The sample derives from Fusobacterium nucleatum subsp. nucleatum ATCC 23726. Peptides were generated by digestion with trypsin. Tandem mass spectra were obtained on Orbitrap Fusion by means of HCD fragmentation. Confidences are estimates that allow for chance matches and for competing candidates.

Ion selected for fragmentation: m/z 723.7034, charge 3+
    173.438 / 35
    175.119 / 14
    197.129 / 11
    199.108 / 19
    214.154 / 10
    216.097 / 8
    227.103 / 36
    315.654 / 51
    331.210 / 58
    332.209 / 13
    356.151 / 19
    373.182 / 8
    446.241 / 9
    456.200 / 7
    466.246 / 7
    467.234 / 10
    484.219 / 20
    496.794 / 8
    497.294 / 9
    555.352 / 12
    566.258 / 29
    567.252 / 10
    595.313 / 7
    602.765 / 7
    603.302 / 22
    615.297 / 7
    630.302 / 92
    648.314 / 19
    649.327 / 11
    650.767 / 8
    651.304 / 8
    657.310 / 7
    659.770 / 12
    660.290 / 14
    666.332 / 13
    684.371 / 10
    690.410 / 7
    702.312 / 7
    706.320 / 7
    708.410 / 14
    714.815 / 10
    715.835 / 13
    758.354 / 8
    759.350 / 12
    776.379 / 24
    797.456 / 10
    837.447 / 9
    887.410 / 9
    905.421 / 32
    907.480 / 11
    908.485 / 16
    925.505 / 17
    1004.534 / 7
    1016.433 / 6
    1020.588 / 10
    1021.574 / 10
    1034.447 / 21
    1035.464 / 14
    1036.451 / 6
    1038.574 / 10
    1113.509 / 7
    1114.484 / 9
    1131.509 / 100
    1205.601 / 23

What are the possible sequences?
QLNQKLEALPEEQW(ox)DGVR
Reliability: 90%

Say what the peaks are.
* 175.119 = y1
* 199.108 = int(PE-28)
* 214.154 = a2
* 227.103 = int(PE)
* 315.654 = y5-18(2+)
* 331.210 = y3
* 446.241 = y4
* 466.246 = b4-18
* 467.234 = b4-17
* 566.258 = y9(2+)
* 595.313 = b5-17
* 630.302 = y5-18
* 648.314 = y5
* 708.410 = b6-17
* 758.354 = y6-18
* 759.350 = y6-17
* 776.379 = y6
* 837.447 = b7-17
* 887.410 = y7-18
* 905.421 = y7
* 908.485 = b8-17
* 925.505 = b8
* 1016.433 = y8-18
* 1020.588 = b9-18
* 1021.574 = b9-17
* 1034.447 = y8
* 1038.574 = b9
* 1113.509 = y9-18
* 1114.484 = y9-17
* 1131.509 = y9

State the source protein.
2-hydroxyglutaryl-CoA dehydratase D-component (hgdB, D5RC19), residues 217 to 234.